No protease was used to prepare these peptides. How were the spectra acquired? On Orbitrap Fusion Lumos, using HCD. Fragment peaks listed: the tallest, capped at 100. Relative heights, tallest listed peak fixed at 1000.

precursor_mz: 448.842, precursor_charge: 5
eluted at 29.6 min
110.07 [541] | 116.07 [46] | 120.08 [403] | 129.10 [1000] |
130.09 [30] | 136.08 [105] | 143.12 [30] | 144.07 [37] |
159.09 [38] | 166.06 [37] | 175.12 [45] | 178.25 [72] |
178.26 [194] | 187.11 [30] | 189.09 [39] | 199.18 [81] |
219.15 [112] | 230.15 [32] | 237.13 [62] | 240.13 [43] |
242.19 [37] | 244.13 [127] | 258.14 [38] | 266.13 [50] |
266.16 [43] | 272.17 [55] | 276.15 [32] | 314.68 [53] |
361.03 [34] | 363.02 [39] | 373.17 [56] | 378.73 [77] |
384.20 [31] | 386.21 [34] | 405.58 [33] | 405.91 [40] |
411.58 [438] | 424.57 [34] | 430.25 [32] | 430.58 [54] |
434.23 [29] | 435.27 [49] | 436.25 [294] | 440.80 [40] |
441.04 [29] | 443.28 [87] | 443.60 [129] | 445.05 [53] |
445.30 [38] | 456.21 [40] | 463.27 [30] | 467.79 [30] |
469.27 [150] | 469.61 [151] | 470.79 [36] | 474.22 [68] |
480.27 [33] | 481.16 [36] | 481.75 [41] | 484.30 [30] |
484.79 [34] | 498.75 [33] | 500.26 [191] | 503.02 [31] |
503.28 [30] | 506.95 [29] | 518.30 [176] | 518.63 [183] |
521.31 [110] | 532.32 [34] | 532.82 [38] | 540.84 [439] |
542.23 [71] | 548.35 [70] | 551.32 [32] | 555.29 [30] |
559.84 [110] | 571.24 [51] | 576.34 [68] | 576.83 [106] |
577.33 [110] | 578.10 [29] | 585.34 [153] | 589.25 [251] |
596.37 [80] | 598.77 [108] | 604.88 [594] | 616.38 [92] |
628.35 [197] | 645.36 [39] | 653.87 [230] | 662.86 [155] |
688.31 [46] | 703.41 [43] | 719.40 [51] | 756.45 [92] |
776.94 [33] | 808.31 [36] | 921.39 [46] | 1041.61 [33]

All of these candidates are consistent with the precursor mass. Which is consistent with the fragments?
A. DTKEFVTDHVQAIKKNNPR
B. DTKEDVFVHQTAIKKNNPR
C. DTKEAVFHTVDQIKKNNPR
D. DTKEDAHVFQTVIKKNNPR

The peptide is DTKEDVFVHQTAIKKNNPR (B).

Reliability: 99%
Identified fragments: 110.07 Imm-H, 120.08 Imm-F, 436.25 y11+++, 589.25 b5, 653.87 y11++, 628.35 y5, 500.26 y4, 518.63 y13+++ isotope, 518.30 y13+++, 585.34 y10++, 469.61 y12+++ isotope, 469.27 y12+++, 577.33 y10-NH3++ isotope, 521.31 y9++, 576.83 y10-NH3++, 756.45 y6, 378.73 y6++, 576.34 y10-H2O++, 474.22 b4, 373.17 internal-KED, 272.17 y2, 314.68 y5++, 571.24 b5-H2O, 435.27 y7++, 688.31 b6, 175.12 y1, 703.41 y12++, 456.21 b4-H2O, 189.09 a2, 645.36 y11-NH3++, 470.79 y8++, 386.21 y3, 1041.61 y9, 776.94 y13++, 551.32 y14+++, 384.20 internal-FVH